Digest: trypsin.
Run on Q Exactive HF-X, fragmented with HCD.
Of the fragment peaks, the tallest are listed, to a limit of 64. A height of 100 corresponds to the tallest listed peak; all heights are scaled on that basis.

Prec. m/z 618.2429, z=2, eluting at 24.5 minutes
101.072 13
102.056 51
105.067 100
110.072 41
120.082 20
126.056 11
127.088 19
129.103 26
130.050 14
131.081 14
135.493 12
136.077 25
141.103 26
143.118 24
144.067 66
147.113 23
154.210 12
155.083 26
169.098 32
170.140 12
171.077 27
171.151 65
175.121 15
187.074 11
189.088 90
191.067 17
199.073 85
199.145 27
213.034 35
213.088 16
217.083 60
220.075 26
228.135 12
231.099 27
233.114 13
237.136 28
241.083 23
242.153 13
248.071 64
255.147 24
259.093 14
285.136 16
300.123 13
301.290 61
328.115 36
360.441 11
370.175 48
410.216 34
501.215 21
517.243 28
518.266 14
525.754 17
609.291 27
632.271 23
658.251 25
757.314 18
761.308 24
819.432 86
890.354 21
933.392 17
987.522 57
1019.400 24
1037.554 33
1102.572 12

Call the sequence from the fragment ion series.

Precursor: m/z 618.2429; charge: 2+; neutral mass: 1234.471 Da.

y series from the C-terminal end, starting value H2O + H+ (19.018):
y2 233.114: +214.096 = a gap that fits D + V (order open)
y3 370.175: +137.061 = H
y4 517.243: +147.068 = F
y5 632.271: +115.028 = D
y6 761.308: +129.037 = E
y7 890.354: +129.046 = E
y8 1019.400: +129.046 = E
From the last y ion to the whole peptide (MH+): 216.08 = a gap that fits D + T, or E + S (order open)

These steps get as far as [216.08 Da]EEEDFH[214.096 Da], leaving the gaps open.

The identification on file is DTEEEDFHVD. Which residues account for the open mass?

216.08 Da is DT, whose residues add up to 216.075.
214.096 Da is VD, whose residues add up to 214.095.
Peptide mass: 1234.463 Da (calculated).

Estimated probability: 99%
Peak identities: 102.056 (E immonium), 110.072 (H immonium), 120.082 (F immonium), 189.088 (a2), 199.073 (b2-H2O), 217.083 (b2), 233.114 (y2), 328.115 (b3-H2O), 370.175 (y3), 517.243 (y4), 632.271 (y5), 761.308 (y6), 890.354 (y7), 1019.400 (y8)